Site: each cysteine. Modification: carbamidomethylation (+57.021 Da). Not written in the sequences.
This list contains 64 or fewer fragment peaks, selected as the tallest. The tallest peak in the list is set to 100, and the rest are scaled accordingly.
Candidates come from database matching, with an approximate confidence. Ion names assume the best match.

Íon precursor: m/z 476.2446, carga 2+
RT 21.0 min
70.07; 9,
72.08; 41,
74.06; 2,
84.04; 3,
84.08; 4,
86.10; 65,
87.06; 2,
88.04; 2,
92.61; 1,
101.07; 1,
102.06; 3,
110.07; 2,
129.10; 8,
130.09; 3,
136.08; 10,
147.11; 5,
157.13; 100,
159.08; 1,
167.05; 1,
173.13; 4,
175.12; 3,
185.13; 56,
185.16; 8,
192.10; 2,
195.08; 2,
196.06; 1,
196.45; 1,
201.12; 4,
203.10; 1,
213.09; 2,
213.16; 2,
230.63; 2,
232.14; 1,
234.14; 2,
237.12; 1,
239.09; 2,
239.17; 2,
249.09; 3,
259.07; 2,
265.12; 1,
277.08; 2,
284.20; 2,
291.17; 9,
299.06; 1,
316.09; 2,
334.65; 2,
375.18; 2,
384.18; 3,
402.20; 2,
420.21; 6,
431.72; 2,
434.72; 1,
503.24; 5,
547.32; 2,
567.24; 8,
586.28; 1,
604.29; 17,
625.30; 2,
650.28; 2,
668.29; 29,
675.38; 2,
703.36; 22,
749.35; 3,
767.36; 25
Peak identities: 147.11 (y1), 234.14 (y2), 291.17 (y3), 420.21 (y4), 567.24 (y5), 668.29 (y6), 334.65 (y6 2+), 767.36 (y7), 384.18 (y7 2+), 185.13 (b2), 284.20 (b3), 129.10 (y1-H2O), 130.09 (y1-NH3), 402.20 (y4-H2O), 503.24 (y5-CH4SO), 604.29 (y6-CH4SO), 650.28 (y6-H2O), 703.36 (y7-CH4SO), 749.35 (y7-H2O), 375.18 (y7-H2O 2+), 431.72 (y8-H2O 2+), 157.13 (a2), 173.13 (internal-VT-CO), 185.16 (internal-LV-CO), 201.12 (internal-VT), 213.16 (internal-LV), 249.09 (internal-TM[+15.9949]), 259.07 (internal-M[+15.9949]E-H2O), 277.08 (internal-M[+15.9949]E), 72.08 (V immonium), 74.06 (T immonium), 84.04 (E-H2O immonium), 84.08 (K-NH3 immonium), 86.10 (L/I immonium), 102.06 (E immonium)
Likeliest peptide: ALVTM[+15.9949]EGSK
Chance of being right: 99%
Mods: oxidation on M5; Calculated mass: 950.4743 Da; Explained intensity: 88%; Bond coverage: 7 of 8; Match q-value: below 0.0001; Source protein: Fatty acid binding protein 6 (FABP6, A0A671UIH7); Precursor neutral mass: 950.475 Da

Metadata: In terms of species, the sample is from Sparus aurata. Experimental condition: material: skin mucus; treatment: repeated net-handling. Digested with trypsin. Recorded on Q Exactive.